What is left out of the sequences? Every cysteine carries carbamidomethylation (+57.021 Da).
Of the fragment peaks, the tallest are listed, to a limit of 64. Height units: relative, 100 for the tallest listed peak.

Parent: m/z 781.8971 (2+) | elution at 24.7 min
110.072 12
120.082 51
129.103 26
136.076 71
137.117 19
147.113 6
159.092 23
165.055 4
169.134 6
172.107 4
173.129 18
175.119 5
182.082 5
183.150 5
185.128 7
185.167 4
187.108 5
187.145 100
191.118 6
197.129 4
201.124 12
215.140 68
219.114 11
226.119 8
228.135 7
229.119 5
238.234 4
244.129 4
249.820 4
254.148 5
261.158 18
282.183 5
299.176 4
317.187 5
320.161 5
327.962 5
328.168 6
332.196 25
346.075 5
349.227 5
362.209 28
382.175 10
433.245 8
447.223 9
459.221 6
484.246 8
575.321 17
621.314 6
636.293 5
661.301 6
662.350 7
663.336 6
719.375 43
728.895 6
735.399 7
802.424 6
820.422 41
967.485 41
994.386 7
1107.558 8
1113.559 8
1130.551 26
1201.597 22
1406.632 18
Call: TIFAYFTGSKDAGGK (99%)
PTMs: none | Molecular formula: C72H107N17O22 | Matched intensity: 70%
Peaks accounted for: 187.145: a2, 136.076: Imm-Y, 215.140: b2, 120.082: Imm-F, 719.375: y8, 820.422: y9, 967.485: y10, 362.209: b3, 1130.551: y11, 129.103: y1-H2O, 332.196: y4, 1201.597: y12, 261.158: y3, 575.321: y6, 219.114: internal FA, 382.175: internal FAY, 447.223: y5, 484.246: y10++, 433.245: b4, 662.350: y7, 147.113: y1, 802.424: y9-H2O, 191.118: internal FA-CO, 187.108: y2-NH3, 197.129: b2-H2O, 244.129: y3-NH3

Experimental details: Taxonomy: Homo sapiens. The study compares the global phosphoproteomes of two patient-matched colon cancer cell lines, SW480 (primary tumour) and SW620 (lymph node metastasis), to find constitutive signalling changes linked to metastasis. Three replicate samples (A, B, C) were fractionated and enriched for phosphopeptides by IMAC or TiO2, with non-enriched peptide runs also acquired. Conditions of this sample: material: cultured colon cancer cells; method: Q Exactive LC-MS/MS. Digestion enzyme: trypsin. Dissociation method: HCD.